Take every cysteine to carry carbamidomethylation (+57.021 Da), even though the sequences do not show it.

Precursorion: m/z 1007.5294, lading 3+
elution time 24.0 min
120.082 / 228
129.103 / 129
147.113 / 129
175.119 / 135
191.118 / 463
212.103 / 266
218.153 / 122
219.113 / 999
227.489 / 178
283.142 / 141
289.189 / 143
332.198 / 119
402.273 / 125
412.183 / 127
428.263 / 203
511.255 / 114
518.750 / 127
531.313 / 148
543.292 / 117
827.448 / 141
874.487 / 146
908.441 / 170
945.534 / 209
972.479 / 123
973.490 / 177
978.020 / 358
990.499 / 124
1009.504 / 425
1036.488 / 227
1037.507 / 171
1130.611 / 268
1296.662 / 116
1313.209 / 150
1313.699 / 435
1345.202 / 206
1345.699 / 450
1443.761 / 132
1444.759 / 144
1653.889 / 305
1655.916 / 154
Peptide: FALPNAEVM[Oxidation]IHQPLGGAQGQATEIEIAAK
Estimated confidence: 90%
Could also be: none found
Elemental formula: C133H214N36O42S | Monoisotopic mass: 3019.5437 Da | Error: +7.5 ppm | Matched intensity: 63% | Bond coverage: 14 of 28 | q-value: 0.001 | Neutral mass: 3019.566 Da | Residues whose order the peaks leave open: F1-A2, A6-Q12, P13-L14, G15-Q18, G19-Q20, T22-I24
Marked peaks: y1 at 147.113, y2 at 218.153, y3 at 289.189, y4 at 402.273, y5 at 531.313, y8 at 874.487, y9 at 945.534, y11 at 1130.611, y15 at 1443.761, y17 at 1653.889, y17^2 at 827.448, y25^2 at 1296.662, y26^2 at 1345.202, b2 at 219.113, b3 at 332.198, b5 at 543.292, y1-H2O at 129.103, a2 at 191.118, internal-PN at 212.103, internal-PNA at 283.142, internal-PNAE at 412.183, internal-PNAEV at 511.255, immonium F at 120.082, y26^2 iso1 at 1345.699, y15 iso1 at 1444.759

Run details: Enzyme: trypsin. Mass spectrometer: Q Exactive HF. Fragmentation method: HCD.